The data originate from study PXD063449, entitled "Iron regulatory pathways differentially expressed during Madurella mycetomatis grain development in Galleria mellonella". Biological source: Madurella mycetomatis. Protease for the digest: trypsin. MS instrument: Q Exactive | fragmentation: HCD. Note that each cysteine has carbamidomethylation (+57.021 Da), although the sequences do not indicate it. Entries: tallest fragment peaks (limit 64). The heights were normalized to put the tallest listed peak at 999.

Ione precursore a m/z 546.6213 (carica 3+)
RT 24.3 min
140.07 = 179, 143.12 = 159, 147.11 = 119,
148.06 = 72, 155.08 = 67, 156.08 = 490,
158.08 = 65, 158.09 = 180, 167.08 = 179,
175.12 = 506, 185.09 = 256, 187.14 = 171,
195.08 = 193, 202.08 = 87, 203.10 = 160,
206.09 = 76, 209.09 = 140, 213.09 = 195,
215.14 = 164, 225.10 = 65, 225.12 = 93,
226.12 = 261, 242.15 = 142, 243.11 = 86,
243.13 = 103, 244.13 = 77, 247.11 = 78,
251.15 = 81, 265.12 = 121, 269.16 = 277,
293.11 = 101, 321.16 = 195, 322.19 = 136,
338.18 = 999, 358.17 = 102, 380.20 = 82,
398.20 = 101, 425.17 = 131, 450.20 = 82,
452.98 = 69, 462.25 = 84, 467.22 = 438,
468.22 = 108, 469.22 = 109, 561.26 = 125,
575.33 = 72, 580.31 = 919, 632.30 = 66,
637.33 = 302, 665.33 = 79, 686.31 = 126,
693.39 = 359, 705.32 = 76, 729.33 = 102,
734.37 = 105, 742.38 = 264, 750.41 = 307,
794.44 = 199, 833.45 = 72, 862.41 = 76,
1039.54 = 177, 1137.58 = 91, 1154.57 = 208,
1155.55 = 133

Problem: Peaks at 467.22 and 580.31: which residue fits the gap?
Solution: That is a gap of 113.09, so it matches leucine or isoleucine (L/I) (residue mass 113.08).

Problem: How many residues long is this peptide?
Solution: Its length is 14 residues.

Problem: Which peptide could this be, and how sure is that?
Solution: IQNKDGSTTIIEYR 0.99

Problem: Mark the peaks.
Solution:
ion	m/z
y1-NH3	158.09
y1	175.12
b2-NH3	225.12
b2	242.15
y2-NH3	321.16
y2	338.18
y3-NH3	450.20
y3	467.22
y4	580.31
y5	693.39
y6	794.44
y9	1039.54
y10	1154.57

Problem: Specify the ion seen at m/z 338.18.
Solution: The ion observed at m/z 338.18 is y2. It represents the last 2 residues (YR), charge 1+.

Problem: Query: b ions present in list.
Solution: b2.

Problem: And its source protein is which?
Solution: Eukaryotic translation initiation factor 3 subunit G (TIF35, A0A175W770), residues 21 to 34.